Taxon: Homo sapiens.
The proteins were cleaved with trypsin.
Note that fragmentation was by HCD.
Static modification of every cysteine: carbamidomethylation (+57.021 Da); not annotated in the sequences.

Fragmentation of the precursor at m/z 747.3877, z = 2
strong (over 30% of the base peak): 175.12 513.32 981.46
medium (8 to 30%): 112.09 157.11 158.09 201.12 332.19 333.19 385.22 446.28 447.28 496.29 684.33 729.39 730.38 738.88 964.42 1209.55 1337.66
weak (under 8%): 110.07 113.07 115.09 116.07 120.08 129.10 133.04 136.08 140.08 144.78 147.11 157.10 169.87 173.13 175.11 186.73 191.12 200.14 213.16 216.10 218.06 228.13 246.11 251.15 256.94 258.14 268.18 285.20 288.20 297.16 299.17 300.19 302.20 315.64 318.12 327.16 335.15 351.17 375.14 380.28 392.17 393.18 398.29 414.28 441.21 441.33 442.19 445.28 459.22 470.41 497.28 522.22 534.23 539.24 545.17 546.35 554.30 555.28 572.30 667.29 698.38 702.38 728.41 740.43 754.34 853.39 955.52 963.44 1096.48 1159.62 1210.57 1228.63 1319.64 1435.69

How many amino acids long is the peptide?
The peptide has 12 residues.

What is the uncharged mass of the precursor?
The value is 1492.761 Da, the product of (m/z − 1.00728) and 2.

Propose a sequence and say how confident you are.
  RKLDQVSQFGCR | 0.99

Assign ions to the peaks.
immonium R-NH3 (112.09), immonium F (120.08), immonium C(cam) (133.04), y1-H2O (157.11), y1-NH3 (158.09), y1 (175.12), int. QV-CO (200.14), int. SQ (216.10), int. GC (218.06), int. QV (228.13), b2-NH3 (268.18), b2 (285.20), y2-NH3 (318.12), y2 (335.15), y3-NH3 (375.14), b3-H2O (380.28), y3 (392.17), b3 (398.29), b4-NH3 (496.29), b4 (513.32), y4-NH3 (522.22), y4 (539.24), y5 (667.29), precursor-NH3(2+) (738.88), b6 (740.43), y6 (754.34), y7 (853.39), b8 (955.52), y8-H2O (963.44), y8-NH3 (964.42), y8 (981.46), y9 (1096.48), b10 (1159.62), y10 (1209.55), b11 (1319.64), y11 (1337.66)